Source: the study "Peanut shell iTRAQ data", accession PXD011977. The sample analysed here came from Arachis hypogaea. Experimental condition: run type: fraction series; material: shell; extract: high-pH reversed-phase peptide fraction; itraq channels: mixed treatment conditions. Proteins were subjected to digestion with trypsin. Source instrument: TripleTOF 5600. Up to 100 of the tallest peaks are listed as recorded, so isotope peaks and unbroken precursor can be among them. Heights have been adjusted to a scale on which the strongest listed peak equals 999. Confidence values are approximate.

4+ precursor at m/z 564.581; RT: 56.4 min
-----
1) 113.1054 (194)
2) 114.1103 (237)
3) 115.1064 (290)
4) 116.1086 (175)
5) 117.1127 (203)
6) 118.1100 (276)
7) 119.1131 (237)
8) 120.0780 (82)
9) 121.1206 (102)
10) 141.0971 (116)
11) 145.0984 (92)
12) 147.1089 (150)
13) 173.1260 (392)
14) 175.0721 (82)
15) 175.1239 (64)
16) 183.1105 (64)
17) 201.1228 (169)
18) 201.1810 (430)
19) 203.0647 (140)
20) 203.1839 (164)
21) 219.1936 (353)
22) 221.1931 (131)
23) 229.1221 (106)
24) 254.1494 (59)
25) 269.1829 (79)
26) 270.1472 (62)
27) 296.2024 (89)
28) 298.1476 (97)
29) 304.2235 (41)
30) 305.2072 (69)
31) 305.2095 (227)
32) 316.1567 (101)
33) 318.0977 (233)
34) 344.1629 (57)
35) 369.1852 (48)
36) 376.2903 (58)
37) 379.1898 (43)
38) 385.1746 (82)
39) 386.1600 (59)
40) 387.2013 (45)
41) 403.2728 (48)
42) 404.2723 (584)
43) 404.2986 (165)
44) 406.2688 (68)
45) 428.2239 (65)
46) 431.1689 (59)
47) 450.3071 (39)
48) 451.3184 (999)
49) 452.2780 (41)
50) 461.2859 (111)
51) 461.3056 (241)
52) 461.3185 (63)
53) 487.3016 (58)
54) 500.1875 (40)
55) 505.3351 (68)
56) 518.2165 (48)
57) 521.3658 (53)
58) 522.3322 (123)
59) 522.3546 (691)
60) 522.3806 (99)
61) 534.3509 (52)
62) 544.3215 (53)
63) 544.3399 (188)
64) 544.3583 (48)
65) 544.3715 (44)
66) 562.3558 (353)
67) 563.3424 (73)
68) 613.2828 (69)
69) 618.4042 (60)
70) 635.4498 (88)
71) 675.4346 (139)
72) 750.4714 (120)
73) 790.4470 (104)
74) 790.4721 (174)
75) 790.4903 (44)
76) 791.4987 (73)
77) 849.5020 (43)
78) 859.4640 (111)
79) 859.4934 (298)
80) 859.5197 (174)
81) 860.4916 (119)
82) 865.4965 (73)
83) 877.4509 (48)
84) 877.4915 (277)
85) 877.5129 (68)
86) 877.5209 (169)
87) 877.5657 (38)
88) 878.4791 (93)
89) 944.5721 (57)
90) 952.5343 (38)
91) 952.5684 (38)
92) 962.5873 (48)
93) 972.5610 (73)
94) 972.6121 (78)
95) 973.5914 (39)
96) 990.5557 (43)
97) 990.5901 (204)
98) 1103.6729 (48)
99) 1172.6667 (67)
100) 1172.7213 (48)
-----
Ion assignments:
reporter	113.1054
reporter	114.1103
reporter	115.1064
reporter	116.1086
reporter	117.1127
reporter	118.1100
reporter	119.1131
reporter	121.1206
internal-SDD	318.0977
a1	376.2903
y1	451.3184
b2	461.3056
y2-NH3	505.3351
y2	522.3546
a3	534.3509
b3-H2O	544.3399
b3	562.3558
y3-NH3	618.4042
y3	635.4498
b4	675.4346
y4	750.4714
b5	790.4721
a6	849.5020
b6-H2O	859.4934
b6-H2O 13C	860.4916
y5	865.4965
b6	877.4915
y6	952.5343
a7	962.5873
b7-H2O	972.5610
b7	990.5901
b8	1103.6729
b9-H2O	1172.6667
Plausible peptides:
* [+304.2054]-VGTLDSLLSLSDDLAK[+304.2054] - secure, 99%
Mods: an iTRAQ 8-plex tag on the N-terminus and an iTRAQ 8-plex tag on K16
Molecular formula: C85[13C]14H171N23[15N]2O33
Bond coverage: 13 of 15
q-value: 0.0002
Precursor neutral mass: 2254.295 Da
Stretches of unproven order: V1-G2, S9-L10